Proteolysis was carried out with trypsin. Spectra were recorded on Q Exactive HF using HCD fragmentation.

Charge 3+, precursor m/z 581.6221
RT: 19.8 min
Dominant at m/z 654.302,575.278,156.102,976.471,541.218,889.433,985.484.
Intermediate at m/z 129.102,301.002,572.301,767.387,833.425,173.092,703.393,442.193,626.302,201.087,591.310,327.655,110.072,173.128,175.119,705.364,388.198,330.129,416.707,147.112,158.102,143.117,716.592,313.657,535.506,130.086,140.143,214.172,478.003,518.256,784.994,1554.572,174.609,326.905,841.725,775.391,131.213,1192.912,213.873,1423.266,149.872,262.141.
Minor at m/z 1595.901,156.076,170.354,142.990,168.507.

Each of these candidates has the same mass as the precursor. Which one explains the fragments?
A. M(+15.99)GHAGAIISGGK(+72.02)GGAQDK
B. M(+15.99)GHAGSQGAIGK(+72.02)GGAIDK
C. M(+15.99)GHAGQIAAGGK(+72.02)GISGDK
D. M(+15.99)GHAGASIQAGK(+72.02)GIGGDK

Final answer: A, M(+15.99)GHAGAIISGGK(+72.02)GGAQDK.

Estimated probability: 90%
Assigned peaks: 147.112 -> y1; 262.141 -> y2; 518.256 -> y5; 575.278 -> y6; 775.391 -> y7; 388.198 -> y7++; 416.707 -> y8++; 889.433 -> y9; 976.471 -> y10; 541.218 -> b6; 654.302 -> b7; 327.655 -> b7++; 767.387 -> b8; 129.102 -> y1-H2O; 130.086 -> y1-NH3; 626.302 -> a7; 110.072 -> immonium H